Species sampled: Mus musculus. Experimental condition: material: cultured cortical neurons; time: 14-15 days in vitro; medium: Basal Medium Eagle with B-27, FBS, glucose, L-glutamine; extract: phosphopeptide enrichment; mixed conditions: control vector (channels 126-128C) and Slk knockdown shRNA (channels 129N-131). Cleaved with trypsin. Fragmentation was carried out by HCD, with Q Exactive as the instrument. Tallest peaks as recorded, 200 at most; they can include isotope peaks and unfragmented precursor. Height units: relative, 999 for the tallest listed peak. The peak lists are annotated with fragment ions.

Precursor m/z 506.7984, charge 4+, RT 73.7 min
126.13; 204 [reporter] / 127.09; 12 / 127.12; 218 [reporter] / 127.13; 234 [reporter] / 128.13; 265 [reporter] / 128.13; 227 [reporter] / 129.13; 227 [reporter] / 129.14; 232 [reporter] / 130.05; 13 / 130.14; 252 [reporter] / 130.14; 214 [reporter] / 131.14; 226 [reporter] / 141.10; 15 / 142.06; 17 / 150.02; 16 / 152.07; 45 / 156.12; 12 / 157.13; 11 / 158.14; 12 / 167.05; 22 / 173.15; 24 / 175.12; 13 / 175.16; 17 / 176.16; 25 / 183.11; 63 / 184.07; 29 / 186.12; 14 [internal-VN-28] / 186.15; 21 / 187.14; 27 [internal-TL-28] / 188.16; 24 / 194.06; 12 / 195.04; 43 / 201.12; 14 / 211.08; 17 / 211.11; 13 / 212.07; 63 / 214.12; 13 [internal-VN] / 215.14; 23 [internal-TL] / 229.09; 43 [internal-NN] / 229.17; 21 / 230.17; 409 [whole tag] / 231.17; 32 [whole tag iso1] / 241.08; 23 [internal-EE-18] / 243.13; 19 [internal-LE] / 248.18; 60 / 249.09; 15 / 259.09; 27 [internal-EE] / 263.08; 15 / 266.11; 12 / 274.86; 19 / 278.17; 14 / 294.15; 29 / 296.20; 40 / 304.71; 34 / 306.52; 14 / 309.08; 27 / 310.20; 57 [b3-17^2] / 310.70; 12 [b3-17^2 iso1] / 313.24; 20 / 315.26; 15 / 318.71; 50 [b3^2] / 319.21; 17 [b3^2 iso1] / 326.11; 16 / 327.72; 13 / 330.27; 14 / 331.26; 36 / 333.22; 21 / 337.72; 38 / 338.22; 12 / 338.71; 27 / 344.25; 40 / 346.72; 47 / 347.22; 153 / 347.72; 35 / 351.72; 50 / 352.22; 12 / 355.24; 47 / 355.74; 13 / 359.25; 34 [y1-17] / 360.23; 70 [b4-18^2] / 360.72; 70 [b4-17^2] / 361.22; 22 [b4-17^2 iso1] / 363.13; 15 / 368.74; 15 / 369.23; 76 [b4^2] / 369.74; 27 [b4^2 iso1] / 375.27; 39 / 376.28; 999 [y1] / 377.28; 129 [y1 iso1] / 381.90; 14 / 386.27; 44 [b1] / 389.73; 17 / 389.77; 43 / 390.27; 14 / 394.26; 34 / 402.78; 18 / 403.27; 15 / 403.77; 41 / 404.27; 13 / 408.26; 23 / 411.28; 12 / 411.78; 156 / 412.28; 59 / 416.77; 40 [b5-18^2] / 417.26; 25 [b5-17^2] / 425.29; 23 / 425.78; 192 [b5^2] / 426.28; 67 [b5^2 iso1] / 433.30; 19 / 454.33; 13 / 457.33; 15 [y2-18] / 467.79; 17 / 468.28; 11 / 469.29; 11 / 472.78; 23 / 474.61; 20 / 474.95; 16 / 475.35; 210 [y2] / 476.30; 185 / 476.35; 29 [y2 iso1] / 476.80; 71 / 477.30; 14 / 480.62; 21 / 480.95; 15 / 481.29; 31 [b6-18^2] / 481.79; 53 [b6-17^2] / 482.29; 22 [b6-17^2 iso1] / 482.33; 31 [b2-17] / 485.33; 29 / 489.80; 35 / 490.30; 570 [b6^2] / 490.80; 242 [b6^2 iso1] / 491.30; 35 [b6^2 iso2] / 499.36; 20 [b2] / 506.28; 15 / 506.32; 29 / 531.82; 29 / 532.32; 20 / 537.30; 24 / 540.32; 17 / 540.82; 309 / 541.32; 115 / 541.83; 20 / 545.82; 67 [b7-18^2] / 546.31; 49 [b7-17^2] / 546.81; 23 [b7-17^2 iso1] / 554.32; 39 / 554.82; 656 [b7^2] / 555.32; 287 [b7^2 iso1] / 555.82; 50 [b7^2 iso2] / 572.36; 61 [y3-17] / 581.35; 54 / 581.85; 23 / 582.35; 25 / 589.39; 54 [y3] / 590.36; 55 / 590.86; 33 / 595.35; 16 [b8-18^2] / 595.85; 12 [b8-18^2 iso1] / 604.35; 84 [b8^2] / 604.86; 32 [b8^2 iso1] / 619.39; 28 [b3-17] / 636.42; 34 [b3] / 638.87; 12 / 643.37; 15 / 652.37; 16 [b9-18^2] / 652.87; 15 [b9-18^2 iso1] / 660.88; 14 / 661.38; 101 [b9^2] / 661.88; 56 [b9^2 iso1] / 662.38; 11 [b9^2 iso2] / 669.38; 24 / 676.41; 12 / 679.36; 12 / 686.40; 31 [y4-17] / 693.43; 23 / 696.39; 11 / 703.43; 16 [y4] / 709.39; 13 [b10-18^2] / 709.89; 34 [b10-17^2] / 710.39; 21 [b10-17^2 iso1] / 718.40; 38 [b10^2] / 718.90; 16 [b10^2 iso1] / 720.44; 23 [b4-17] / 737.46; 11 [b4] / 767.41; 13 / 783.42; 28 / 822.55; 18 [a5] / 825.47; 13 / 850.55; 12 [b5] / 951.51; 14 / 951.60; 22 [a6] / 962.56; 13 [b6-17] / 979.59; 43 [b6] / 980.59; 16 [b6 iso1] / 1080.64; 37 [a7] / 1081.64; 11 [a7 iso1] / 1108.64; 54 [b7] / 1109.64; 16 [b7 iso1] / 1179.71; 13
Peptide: [+229.1629]-RLHTLEEVNNNVK[+229.1629] (0.99)
Chemical formula: C82[13C]8H152N24[15N]2O26 | Calculated monoisotopic mass: 2023.1580 Da | Error: +3.2 ppm | Bonds covered: 12 of 12 | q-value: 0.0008 | Organism: Mus musculus | Observed mass: 2023.164 Da | Order not shown by the fragments: none